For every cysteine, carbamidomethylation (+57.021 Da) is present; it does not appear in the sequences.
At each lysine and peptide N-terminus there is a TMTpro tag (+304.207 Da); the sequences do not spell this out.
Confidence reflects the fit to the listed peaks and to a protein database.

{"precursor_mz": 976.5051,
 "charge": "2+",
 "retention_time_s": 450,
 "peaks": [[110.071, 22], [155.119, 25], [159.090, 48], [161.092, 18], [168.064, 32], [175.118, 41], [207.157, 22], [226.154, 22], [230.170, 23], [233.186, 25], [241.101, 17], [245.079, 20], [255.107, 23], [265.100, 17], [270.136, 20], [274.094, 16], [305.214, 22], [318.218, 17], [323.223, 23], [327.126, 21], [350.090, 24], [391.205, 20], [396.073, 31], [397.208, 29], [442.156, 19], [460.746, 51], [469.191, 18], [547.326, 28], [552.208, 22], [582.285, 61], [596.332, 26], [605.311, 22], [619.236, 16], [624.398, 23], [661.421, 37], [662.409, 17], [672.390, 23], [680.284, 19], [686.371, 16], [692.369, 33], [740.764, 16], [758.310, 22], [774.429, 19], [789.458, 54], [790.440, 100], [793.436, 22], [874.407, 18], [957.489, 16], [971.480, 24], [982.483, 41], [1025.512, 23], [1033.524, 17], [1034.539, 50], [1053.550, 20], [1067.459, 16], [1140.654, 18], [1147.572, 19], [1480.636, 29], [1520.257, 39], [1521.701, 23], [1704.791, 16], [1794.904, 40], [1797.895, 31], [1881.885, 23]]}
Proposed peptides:
1. QQMLDQDELLASTR (confidence 90%)
PTMs: only the fixed ones
Chemical formula: C75[13C]7H139N21[15N]2O29S
Precursor mass error: -2.5 ppm
Intensity explained: 10%
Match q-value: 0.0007
Species: Homo sapiens
Residues whose order the peaks leave open: Q1-M3, D5-D7, E8-L9, L10-T13
Marked peaks: y1 at 175.12; y5 at 547.33; b3 at 692.37; y7 at 789.46; y10 at 1147.57

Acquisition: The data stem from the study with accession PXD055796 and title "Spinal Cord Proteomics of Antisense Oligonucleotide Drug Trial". Sample source (organism): Homo sapiens. The sample: run type: fraction series; material: spinal cord tissue; extract: high-pH reversed-phase peptide fraction; fraction: 56. The digest was prepared with trypsin. How were the spectra acquired? On Orbitrap Astral, using HCD.